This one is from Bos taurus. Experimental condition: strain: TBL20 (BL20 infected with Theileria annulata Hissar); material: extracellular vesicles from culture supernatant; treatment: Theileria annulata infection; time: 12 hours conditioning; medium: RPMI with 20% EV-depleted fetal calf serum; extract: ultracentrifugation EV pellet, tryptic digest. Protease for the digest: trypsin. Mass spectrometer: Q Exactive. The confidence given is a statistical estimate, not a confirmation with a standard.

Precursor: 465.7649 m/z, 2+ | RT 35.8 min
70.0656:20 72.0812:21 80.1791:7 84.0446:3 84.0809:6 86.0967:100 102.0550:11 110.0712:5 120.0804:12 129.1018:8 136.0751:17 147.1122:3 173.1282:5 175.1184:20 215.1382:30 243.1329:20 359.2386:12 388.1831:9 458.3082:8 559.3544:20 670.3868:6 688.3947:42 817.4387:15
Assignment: LEETVALR 99%
Modifications: none
Mass error: -3.2 ppm
Share of listed intensity explained: 77%
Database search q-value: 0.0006
Source protein: Protein phosphatase 3 catalytic subunit alpha (PPP3CA, P48452)
Species: Bos taurus
Assignments:
immonium V: 72.0812
immonium E-H2O: 84.0446
immonium L/I: 86.0967
immonium E: 102.0550
y1: 175.1184
a2: 215.1382
b2: 243.1329
y3: 359.2386
y4: 458.3082
y5: 559.3544
y6-H2O: 670.3868
y6: 688.3947
y7: 817.4387